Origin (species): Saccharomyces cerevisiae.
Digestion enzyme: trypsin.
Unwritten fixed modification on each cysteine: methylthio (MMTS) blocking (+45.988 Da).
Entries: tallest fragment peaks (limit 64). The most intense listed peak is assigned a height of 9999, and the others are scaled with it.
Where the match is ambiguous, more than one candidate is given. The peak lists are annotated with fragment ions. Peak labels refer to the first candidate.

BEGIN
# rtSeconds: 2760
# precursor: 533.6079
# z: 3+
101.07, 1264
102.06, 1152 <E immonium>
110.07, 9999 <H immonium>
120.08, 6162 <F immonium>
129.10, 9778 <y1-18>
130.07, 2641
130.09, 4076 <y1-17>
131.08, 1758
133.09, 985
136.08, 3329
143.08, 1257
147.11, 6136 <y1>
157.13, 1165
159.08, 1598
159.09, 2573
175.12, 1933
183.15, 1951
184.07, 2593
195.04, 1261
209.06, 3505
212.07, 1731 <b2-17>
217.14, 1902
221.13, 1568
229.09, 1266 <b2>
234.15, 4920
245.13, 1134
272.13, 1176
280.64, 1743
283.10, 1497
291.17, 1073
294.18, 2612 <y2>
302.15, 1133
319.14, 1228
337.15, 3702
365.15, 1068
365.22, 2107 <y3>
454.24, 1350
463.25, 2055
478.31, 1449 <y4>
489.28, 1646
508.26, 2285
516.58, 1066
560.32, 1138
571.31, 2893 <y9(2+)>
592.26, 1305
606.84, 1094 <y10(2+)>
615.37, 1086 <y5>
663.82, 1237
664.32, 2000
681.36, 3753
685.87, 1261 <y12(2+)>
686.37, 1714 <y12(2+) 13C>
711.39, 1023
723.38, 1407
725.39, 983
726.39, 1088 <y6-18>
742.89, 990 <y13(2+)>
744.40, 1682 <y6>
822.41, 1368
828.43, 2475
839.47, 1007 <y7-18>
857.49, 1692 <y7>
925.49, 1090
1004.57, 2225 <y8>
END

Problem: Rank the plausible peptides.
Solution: NNGTAHFLEHLAFK
Reliability: firm, 99%